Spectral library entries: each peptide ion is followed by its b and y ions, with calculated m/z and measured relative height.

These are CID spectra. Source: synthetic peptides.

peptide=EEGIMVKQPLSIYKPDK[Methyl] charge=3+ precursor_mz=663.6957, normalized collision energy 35
259.092   3 [b2]
276.155   2 [y2]
316.114   3 [b3]
332.687   4 [y5^2+]
373.208   18 [y3]
389.229   4 [y6^2+]
429.198   2 [b4]
432.745   9 [y7^2+]
458.234   1 [b8^2+]
489.287   2 [y8^2+]
501.303   9 [y4]
506.760   2 [b9^2+]
537.813   14 [y9^2+]
560.238   4 [b5]
563.302   3 [b10^2+]
601.843   7 [y10^2+]
606.818   6 [b11^2+]
664.366   2 [y5]
665.890   2 [y11^2+]
715.424   39 [y12^2+]
744.892   1 [b13^2+]
777.451   12 [y6]
780.945   100 [y13^2+]
787.402   4 [b7]
808.939   2 [b14^2+]
837.487   3 [y14^2+]
857.466   4 [b15^2+]
864.483   44 [y7]
865.997   38 [y15^2+]
915.460   31 [b8]
930.519   2 [y16^2+]
977.567   3 [y8]
1074.619   18 [y9]
1125.597   2 [b10]
1202.678   3 [y10]
1212.629   1 [b11]

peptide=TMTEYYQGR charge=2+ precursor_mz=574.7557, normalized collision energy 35
232.140   8 [y2]
233.095   18 [b2]
334.143   6 [b3]
360.199   10 [y3]
463.186   8 [b4]
523.262   27 [y4]
524.232   8 [y8^2+]
626.249   10 [b5]
686.326   29 [y5]
789.312   4 [b6]
815.368   22 [y6]
916.416   100 [y7]
917.371   29 [b7]

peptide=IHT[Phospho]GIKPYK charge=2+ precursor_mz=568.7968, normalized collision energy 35
245.096   1 [b4^2+]
251.150   100 [b2]
268.166   1 [y4^2+]
301.639   1 [b5^2+]
310.176   8 [y2]
324.708   3 [y5^2+]
353.218   2 [y6^2+]
365.686   1 [b6^2+]
407.229   63 [y3]
414.212   2 [b7^2+]
432.164   25 [b3]
443.725   2 [y7^2+]
489.186   11 [b4]
495.744   12 [b8^2+]
512.255   84 [y8^2+]
535.324   55 [y4]
602.270   59 [b5]
648.408   5 [y5]
705.429   73 [y6]
730.365   38 [b6]
886.443   55 [y7]
990.481   15 [b8]
1023.502   1 [y8]

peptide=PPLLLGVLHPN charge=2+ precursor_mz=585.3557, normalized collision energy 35
230.114   44 [y2]
308.197   5 [b3]
367.172   4 [y3]
421.281   11 [b4]
470.803   23 [b9^2+]
480.257   5 [y4]
519.329   3 [b10^2+]
534.365   13 [b5]
536.829   17 [y10^2+]
579.325   1 [y5]
636.346   19 [y6]
690.455   9 [b7]
749.430   14 [y7]
803.539   24 [b8]
862.515   8 [y8]
940.598   100 [b9]
975.599   5 [y9]
1072.651   5 [y10]

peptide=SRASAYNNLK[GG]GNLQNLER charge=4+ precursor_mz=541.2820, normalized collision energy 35
175.119   2 [y1]
244.140   2 [b2]
266.148   2 [y4^2+]
304.162   7 [y2]
315.178   1 [b3]
318.659   2 [b6^2+]
330.177   4 [y5^2+]
375.680   6 [b7^2+]
386.719   5 [y6^2+]
395.883   2 [y9^3+]
402.210   2 [b4]
407.211   2 [b10^3+]
417.246   8 [y3]
426.218   2 [b11^3+]
432.702   20 [b8^2+]
443.741   3 [y7^2+]
464.232   5 [b12^3+]
472.251   33 [y8^2+]
473.247   18 [b5]
489.244   66 [b9^2+]
501.927   18 [b13^3+]
509.606   12 [y12^3+]
531.289   33 [y4]
563.960   3 [y13^3+]
582.627   10 [b15^3+]
587.639   2 [y14^3+]
593.320   100 [y9^2+]
610.313   15 [b10^2+]
616.650   4 [y15^3+]
620.322   7 [b16^3+]
636.310   10 [b6]
638.823   11 [b11^2+]
640.329   5 [y16^3+]
649.862   20 [y10^2+]
659.347   12 [y5]
663.336   4 [b17^3+]
692.363   2 [y17^3+]
695.845   10 [b12^2+]
706.884   14 [y11^2+]
750.353   4 [b7]
752.387   9 [b13^2+]
763.905   6 [y12^2+]
772.431   1 [y6]
816.416   4 [b14^2+]
864.396   6 [b8]
873.438   2 [b15^2+]
929.980   1 [b16^2+]
977.480   1 [b9]

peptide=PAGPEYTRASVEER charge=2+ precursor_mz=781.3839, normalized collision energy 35
226.119   1 [b3]
304.162   51 [y2]
433.204   3 [y3]
452.214   3 [b5]
515.751   1 [b10^2+]
532.273   3 [y4]
555.781   21 [y9^2+]
615.277   3 [b6]
619.305   9 [y5]
620.302   3 [y10^2+]
629.807   4 [b12^2+]
668.828   11 [y11^2+]
690.342   23 [y6]
694.328   5 [b13^2+]
697.339   18 [y12^2+]
716.325   1 [b7]
732.857   14 [y13^2+]
846.443   2 [y7]
872.426   8 [b8]
943.463   4 [b9]
947.490   2 [y8]
1030.495   3 [b10]
1110.554   5 [y9]
1129.564   8 [b11]
1258.606   100 [b12]
1387.649   38 [b13]

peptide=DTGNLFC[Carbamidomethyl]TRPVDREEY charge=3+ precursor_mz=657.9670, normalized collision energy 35
217.082   4 [b2]
388.146   3 [b4]
454.211   4 [y7^2+]
501.230   15 [b5]
532.262   6 [y8^2+]
533.243   11 [b9^2+]
581.769   2 [b10^2+]
582.786   11 [y9^2+]
596.267   3 [y4]
631.303   8 [b11^2+]
648.299   7 [b6]
662.801   7 [y10^2+]
711.294   2 [y5]
736.335   100 [y11^2+]
792.877   32 [y12^2+]
808.329   2 [b7]
810.363   1 [y6]
831.389   1 [b14^2+]
849.899   16 [y13^2+]
878.410   77 [y14^2+]
895.910   5 [b15^2+]
907.416   21 [y7]
909.377   3 [b8]